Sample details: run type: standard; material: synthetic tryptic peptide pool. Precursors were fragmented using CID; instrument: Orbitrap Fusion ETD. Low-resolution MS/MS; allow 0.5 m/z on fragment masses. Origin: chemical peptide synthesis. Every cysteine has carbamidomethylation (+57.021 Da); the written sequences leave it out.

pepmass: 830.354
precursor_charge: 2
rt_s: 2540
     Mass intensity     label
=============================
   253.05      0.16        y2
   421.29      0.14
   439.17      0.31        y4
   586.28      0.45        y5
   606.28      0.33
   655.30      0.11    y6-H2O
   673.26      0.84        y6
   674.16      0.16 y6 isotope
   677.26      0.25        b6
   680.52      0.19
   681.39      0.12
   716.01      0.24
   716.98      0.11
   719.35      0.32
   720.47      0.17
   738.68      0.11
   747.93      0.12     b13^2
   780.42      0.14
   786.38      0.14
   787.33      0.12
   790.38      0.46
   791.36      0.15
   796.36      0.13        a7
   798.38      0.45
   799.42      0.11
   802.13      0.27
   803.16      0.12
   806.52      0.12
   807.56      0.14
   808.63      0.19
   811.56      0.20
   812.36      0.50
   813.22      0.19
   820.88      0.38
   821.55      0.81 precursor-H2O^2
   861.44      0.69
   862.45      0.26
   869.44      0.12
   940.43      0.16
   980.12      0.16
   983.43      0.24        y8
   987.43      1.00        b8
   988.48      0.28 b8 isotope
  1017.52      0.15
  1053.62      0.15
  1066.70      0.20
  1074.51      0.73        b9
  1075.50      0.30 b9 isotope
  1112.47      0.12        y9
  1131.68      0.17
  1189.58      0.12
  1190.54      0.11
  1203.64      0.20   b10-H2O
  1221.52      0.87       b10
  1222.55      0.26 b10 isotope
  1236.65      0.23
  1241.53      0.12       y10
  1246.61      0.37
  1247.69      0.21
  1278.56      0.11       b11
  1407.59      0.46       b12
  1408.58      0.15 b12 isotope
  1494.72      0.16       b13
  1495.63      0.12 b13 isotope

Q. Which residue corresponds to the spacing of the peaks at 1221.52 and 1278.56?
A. Gap of 57.04 observed, consistent with residue mass 57.02 for glycine (G).

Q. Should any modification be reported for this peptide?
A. Yes - oxidation on M14.

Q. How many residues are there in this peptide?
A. 14 residues long.

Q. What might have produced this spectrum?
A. HAPLEEFYSFGESM[Oxidation], probability 99%

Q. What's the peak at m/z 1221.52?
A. The peak at m/z 1221.52 is b10: the first 10 residues (HAPLEEFYSF), charge 1+.

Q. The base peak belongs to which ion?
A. m/z 987.43: b8, the first 8 residues (HAPLEEFY), charge 1+.